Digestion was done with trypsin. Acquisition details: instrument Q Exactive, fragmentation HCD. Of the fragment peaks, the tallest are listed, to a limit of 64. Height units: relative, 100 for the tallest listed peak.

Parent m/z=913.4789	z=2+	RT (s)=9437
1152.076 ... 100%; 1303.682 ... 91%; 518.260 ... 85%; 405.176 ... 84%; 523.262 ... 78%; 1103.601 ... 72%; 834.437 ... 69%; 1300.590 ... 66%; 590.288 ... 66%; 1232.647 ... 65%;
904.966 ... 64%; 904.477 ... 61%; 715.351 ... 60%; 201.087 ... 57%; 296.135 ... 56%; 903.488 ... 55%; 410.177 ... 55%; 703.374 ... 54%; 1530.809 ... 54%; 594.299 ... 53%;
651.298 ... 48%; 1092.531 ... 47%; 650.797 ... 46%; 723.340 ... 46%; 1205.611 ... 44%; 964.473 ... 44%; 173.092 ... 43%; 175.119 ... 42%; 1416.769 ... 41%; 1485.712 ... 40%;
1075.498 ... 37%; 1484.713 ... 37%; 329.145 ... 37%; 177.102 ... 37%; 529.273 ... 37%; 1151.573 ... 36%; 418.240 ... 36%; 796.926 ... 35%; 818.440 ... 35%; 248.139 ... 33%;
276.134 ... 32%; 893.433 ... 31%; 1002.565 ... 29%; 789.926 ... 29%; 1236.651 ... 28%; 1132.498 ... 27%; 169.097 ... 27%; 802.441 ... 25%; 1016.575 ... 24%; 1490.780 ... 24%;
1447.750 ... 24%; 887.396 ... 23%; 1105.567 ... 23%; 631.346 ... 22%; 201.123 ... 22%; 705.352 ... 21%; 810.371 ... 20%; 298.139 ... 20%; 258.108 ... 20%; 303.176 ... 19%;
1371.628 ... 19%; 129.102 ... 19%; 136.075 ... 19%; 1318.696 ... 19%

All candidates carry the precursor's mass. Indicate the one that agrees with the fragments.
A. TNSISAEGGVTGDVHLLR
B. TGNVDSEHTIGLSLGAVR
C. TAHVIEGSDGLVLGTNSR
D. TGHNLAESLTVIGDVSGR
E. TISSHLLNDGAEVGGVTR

Candidate D: TGHNLAESLTVIGDVSGR.

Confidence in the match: probable, 90%
Explained peaks:
173.09	int(AE-CO)
175.12	y1
201.09	int(AE)
201.12	int(SL)
296.14	b3
410.18	b4
418.24	y4
523.26	b5
590.29	y6
594.30	b6
703.37	y7
723.34	b7
802.44	y8
810.37	b8
834.44	y16^2
903.49	y9
904.97	precursor-NH3^2
1016.58	y10
1103.60	y11
1105.57	b11-H2O
1232.65	y12
1236.65	b12
1303.68	y13
1416.77	y14
1530.81	y15